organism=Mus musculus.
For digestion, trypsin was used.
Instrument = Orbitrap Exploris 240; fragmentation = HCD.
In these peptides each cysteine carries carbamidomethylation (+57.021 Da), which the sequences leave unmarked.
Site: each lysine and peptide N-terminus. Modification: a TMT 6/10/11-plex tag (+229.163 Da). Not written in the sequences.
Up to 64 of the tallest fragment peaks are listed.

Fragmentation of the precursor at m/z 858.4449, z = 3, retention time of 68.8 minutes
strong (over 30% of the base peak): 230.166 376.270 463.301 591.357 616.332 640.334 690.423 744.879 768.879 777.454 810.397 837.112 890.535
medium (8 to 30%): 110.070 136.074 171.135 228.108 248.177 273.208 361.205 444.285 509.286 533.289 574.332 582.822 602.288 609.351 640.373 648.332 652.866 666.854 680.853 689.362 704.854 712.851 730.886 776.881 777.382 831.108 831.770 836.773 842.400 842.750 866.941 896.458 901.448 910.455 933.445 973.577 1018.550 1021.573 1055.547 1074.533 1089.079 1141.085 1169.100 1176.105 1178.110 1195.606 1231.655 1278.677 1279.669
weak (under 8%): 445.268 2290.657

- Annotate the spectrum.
  230.166: cleaved tag
361.205: b(1)
376.270: y(1)
463.301: y(2)
533.289: b(5)++
574.332: y(3)-NH3
582.822: b(6)++
591.357: y(3)
640.334: b(7)++
690.423: y(4)
704.854: b(8)++
768.879: b(9)++
777.454: y(5)
810.397: y(12)-H2O++
837.112: prec-CH4SO+++
842.400: b(10)++
890.535: y(6)
933.445: b(12)-H2O++
973.577: y(7)-CH4SO
1279.669: b(7)

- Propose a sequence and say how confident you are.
  MSMKEVDEQM(+15.99)LSVQSK
Chance of being right: 95%

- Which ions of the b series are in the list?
  b1, b5, b6, b7, b8, b9 and b10.

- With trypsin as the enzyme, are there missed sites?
  1, C-terminal to K4.

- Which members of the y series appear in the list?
  y1, y2, y3, y4, y5 and y6.

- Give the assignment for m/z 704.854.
  The annotation at m/z 704.854 is b(8)++, which stands for the first 8 residues (MSMKEVDE), charge 2+.